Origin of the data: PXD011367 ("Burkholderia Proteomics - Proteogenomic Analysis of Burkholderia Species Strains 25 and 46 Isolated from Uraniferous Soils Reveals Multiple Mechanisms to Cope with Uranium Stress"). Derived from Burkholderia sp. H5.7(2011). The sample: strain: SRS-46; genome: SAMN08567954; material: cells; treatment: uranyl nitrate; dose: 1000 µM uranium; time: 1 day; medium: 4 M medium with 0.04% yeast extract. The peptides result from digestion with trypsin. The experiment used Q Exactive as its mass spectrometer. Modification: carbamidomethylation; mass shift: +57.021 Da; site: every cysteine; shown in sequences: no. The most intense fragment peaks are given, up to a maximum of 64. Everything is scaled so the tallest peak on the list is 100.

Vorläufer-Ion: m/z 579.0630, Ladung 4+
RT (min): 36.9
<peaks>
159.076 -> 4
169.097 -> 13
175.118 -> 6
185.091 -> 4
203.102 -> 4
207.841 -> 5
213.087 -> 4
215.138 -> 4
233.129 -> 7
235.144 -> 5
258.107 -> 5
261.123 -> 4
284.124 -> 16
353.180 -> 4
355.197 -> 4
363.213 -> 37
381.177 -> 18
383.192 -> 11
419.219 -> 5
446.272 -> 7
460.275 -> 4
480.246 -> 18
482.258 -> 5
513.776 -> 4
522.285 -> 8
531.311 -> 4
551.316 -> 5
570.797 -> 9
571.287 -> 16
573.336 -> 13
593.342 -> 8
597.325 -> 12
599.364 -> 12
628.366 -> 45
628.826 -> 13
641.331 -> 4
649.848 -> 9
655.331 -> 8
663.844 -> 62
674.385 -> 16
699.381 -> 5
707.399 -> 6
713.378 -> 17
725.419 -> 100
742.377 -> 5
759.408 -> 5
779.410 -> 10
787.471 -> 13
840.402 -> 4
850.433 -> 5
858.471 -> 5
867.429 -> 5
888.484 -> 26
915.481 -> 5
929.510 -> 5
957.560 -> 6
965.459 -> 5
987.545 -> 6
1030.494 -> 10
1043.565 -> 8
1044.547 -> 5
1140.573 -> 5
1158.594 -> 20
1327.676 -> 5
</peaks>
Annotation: {"PA internal": 169.10, "PD-CO internal": 185.09, "PD internal": 213.09, "YP-CO internal": 233.13, "YP internal": 261.12, "DPA internal": 284.12, "y7^2+": 363.21, "PPAD internal": 381.18, "PDVA internal": 383.19, "b11^3+": 419.22, "y4": 460.28, "PPADV internal": 480.25, "PADVV internal": 482.26, "b9-NH3^2+": 513.78, "b9^2+": 522.29, "y5": 531.31, "b10-H2O^2+": 570.80, "b10-NH3^2+": 571.29, "y6": 628.37, "b12-NH3^2+": 655.33, "b12^2+": 663.84, "y7-H2O": 707.40, "b13^2+": 713.38, "y7": 725.42, "b6-NH3": 742.38, "b6": 759.41, "b7": 858.47, "y8": 888.48, "b8": 929.51, "y9": 987.55, "b9": 1043.57, "b10-H2O": 1140.57, "b10": 1158.59}
Plausible peptides:
- KYVRPDVANDPAVYPPADVVK (firm, 99%)
Theoretical neutral mass: 2312.2165 Da; Error: +2.8 ppm; Intensity explained: 70%